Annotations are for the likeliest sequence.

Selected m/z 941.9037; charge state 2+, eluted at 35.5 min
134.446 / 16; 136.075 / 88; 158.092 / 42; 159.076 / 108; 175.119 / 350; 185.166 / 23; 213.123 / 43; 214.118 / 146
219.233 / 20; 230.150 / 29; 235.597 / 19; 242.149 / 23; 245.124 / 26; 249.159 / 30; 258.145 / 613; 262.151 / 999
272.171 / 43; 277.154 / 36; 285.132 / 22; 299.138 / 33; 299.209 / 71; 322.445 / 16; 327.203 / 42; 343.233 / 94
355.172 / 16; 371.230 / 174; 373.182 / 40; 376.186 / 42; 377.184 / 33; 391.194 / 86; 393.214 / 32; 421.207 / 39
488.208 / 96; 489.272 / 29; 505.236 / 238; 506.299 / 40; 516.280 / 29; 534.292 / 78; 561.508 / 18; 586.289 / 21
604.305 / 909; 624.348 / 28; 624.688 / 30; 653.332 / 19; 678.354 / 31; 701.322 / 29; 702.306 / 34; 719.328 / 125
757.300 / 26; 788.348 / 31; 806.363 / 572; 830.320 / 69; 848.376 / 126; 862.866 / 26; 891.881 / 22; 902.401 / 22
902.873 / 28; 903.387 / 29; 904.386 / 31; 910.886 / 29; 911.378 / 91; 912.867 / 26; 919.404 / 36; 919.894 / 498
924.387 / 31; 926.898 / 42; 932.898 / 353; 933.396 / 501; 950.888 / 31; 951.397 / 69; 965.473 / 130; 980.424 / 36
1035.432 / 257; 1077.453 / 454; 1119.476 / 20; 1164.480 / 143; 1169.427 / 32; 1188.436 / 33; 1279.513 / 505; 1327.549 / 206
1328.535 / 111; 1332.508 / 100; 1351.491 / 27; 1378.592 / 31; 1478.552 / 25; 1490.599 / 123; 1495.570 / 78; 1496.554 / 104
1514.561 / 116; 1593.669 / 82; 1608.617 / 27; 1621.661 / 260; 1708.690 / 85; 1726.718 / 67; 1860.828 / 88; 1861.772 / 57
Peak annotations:
mz,ion
175.119,y1 +R
262.151,y2 +S
391.194,y3 +E
505.236,y4 +N
604.305,y5 +V
719.328,y6 +D
806.363,y7 +S
1035.432,y9 +ND
862.866,y14^2+
159.076,b2 +TG
258.145,b3 +V
371.230,b4 +I
534.292,b5 +Y
848.376,b7 +YE[Cation:Na]
1077.453,b9 +ND
1164.480,b10 +S
1279.513,b11 +D
1621.661,b14 +VNE
1708.690,b15 +S
158.092,y1-NH3
245.124,y2-NH3
373.182,y3-H2O
488.208,y4-NH3
586.289,y5-H2O
701.322,y6-H2O
702.306,y6-NH3
788.348,y7-H2O
903.387,y8-H2O
1169.427,y10-NH3
1495.570,y12-NH3
516.280,b5-H2O
230.150,a3
343.233,a4
506.299,a5
1593.669,a14
932.898,p-H2O^2+
933.396,p-NH3^2+
214.118,VN internal
249.159,IY-CO internal
277.154,IY internal
136.075,Imm-Y
904.386,y8-H2O isotope
Putative peptide: TGVIYYENDSDVNESR and a sodium ion in place of a proton (+21.982 Da), position not fixed by the fragments (good, 90%)
Observed mass: 1881.793 Da

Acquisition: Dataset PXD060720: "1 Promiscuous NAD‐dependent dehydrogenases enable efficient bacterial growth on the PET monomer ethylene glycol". Sampled organism(s): Paracoccus denitrificans SD1. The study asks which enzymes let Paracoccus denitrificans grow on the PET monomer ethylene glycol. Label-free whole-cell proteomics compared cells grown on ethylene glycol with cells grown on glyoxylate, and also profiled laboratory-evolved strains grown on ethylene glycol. Conditions of this sample: material: cells. The protease here was trypsin. Note that the data were acquired on Orbitrap Exploris 480 with HCD fragmentation.